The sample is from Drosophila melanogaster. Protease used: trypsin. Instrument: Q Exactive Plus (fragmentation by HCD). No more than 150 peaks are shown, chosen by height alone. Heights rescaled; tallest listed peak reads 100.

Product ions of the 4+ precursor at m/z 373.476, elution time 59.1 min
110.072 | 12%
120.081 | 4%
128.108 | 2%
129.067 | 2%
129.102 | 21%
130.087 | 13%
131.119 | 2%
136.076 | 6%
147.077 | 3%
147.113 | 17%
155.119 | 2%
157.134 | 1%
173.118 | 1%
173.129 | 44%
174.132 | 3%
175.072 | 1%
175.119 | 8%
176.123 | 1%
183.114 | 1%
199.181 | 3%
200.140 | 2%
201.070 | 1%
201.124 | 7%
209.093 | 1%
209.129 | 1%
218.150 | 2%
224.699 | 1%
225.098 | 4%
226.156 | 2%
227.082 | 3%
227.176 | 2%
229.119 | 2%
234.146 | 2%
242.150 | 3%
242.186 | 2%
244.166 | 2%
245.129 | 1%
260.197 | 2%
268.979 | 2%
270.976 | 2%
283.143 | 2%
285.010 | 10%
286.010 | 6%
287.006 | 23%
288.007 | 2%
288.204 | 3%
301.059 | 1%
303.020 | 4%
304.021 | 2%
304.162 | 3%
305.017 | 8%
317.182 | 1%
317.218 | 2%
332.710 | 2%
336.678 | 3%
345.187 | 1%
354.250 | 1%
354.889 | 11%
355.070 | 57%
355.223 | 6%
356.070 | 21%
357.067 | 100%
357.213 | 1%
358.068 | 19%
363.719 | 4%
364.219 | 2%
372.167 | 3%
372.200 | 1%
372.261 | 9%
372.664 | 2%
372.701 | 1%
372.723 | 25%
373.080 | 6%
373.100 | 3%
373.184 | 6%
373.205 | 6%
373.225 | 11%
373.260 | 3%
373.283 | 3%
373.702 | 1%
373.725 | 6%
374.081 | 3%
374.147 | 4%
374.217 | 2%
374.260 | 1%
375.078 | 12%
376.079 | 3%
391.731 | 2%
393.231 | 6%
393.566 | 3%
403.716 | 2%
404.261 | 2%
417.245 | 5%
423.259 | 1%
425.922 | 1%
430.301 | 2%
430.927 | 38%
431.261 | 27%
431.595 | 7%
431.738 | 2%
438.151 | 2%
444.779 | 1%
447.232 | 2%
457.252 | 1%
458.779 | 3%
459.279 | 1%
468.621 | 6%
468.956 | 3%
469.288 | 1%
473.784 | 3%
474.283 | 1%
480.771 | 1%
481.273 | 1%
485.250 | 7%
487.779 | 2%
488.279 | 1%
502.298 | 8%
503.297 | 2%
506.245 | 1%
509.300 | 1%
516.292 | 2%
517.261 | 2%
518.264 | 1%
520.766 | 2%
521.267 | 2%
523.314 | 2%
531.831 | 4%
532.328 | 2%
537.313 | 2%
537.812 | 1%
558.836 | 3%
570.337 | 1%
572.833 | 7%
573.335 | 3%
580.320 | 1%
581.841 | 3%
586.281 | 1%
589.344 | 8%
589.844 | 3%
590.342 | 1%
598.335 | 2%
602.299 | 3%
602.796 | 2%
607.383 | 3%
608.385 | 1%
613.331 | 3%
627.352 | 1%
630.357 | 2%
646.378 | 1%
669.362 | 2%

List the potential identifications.
SLIDNRKPHIVAK
Conf.: almost certain, 99%

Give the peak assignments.
147.113 y1, 218.150 y2, 317.218 y3, 430.301 y4, 332.710 y6(2+), 531.831 y9(2+), 354.889 y9(3+), 589.344 y10(2+), 393.231 y10(3+), 430.927 y11(3+), 468.621 y12(3+), 201.124 b2, 129.102 y1-H2O, 130.087 y1-NH3, 200.140 y2-H2O, 523.314 y9-NH3(2+), 183.114 b2-H2O, 173.129 a2, 110.072 imm. H, 174.132 a2 M+1, 355.223 y9(3+) M+1, 393.566 y10(3+) M+1, 431.261 y11(3+) M+1, 431.595 y11(3+) M+2, 468.956 y12(3+) M+1, 469.288 y12(3+) M+2, 532.328 y9(2+) M+1, 589.844 y10(2+) M+1, 590.342 y10(2+) M+2

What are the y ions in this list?
y1, y2, y3, y4, y6, y9, y10, y11 and y12.

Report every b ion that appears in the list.
b2.

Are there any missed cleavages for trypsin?
Missed after R6; count 1.